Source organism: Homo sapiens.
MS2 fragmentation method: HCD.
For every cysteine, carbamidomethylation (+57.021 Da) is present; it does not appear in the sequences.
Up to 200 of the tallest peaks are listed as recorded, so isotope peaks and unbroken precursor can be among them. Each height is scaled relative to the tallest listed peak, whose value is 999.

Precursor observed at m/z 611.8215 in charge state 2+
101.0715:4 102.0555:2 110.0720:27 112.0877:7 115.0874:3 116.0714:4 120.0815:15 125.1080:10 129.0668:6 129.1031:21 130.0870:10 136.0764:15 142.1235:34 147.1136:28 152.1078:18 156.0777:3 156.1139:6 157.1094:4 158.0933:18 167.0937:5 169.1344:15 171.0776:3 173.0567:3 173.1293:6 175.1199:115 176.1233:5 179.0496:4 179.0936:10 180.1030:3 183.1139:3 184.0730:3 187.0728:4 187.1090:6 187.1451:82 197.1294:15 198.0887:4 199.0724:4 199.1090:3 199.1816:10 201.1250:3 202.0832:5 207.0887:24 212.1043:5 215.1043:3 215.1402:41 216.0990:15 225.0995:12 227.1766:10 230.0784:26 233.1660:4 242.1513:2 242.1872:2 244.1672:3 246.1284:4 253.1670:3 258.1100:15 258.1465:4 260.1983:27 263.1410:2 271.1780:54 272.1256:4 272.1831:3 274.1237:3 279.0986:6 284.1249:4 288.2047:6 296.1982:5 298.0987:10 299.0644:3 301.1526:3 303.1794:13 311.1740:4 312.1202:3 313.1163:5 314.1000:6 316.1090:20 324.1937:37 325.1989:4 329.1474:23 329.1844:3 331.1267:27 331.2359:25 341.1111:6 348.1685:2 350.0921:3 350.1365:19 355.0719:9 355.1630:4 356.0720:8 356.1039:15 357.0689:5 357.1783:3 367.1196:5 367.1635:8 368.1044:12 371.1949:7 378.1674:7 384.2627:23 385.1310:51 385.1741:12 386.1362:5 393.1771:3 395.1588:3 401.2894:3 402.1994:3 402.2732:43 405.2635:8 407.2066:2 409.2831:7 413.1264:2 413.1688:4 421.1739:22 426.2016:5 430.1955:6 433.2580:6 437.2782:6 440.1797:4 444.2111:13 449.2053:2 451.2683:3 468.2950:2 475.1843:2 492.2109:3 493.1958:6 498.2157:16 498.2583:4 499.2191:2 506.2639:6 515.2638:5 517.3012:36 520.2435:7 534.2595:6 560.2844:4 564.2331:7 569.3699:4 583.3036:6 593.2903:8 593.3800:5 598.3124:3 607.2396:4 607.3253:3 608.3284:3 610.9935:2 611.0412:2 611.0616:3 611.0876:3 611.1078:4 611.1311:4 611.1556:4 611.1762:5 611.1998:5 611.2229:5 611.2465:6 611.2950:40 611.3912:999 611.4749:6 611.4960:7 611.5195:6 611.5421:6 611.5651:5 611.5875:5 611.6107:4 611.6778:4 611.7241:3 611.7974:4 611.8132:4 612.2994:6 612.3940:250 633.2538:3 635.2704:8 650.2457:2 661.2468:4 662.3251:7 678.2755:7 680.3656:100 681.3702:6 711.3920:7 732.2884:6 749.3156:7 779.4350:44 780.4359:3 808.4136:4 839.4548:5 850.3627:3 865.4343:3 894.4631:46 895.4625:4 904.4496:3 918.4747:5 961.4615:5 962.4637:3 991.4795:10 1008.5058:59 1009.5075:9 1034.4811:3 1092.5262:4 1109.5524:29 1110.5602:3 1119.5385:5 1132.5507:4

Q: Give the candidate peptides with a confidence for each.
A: LTNDVYDAALK - very high

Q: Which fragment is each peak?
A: y1-18 129.10, y1-17 130.09, Y immonium 136.08, y1 147.11, a2 187.15, b2-18 197.13, b2 215.14, y2-18 242.19, internal-DAA 258.11, y2 260.20, b3-18 311.17, internal-TND-18 313.12, internal-NDV 329.15, b3 329.18, internal-TND 331.13, y3 331.24, internal-YDA 350.14, internal-DAAL 371.19, internal-DVY 378.17, y4-18 384.26, y4 402.27, internal-YDAA 421.17, b4-18 426.20, internal-TNDV 430.20, b4 444.21, internal-VYDA 449.21, internal-NDVY 492.21, internal-DVYD 493.20, y5 517.30, y6 680.37, y6 isotope 681.37, y7 779.44, y7 isotope 780.44, y8 894.46, y8 isotope 895.46, y9-17 991.48, y9 1008.51, y9 isotope 1009.51, y10-17 1092.53, y10 1109.55, y10 isotope 1110.56

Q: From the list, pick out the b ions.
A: b2, b3 and b4.